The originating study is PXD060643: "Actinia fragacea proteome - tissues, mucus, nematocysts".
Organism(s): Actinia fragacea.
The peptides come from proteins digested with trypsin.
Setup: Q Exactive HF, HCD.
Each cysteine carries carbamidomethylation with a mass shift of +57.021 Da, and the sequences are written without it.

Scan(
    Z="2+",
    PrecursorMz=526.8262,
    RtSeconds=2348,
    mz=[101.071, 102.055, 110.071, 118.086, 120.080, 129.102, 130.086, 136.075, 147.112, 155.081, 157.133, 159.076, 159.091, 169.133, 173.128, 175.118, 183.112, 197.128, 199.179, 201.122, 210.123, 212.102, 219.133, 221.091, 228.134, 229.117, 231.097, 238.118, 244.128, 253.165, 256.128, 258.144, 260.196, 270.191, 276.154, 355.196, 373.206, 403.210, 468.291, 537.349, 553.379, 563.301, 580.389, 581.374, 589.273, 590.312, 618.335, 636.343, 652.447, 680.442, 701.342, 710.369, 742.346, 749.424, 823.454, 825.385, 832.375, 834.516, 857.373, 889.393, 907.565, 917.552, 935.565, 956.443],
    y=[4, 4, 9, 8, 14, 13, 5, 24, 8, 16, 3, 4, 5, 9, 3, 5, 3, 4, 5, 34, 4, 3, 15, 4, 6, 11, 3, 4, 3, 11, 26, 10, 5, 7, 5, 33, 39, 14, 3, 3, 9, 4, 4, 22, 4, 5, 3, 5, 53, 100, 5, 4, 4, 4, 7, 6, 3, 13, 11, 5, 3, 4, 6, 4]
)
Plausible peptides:
#1 LRPTIVPGTV - 99%
Modifications: none
Formula: C48H85N13O13
Bonds covered: 7 of 9
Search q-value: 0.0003
Protein match: Large ribosomal subunit protein eL6 (LOC116291922, A0A6P8HF32)
Protein positions: 93-102
Observed mass: 1051.638 Da
Order not fixed by the main ion series: L1-R2, P3-T4
Peak identities: 118.086: y1, 155.081: internal PG, 159.076: internal GT, 169.133: internal VP-CO, 197.128: internal VP, 201.122: y2-H2O, 219.133: y2, 238.118: internal PGT-H2O, 253.165: b2-NH3, 256.128: internal PGT, 258.144: y3-H2O, 270.191: b2, 276.154: y3, 355.196: y4-H2O, 373.206: y4, 468.291: b4, 553.379: a5, 581.374: b5, 652.447: a6, 680.442: b6, 834.516: b8, 907.565: a9, 917.552: b9-H2O, 935.565: b9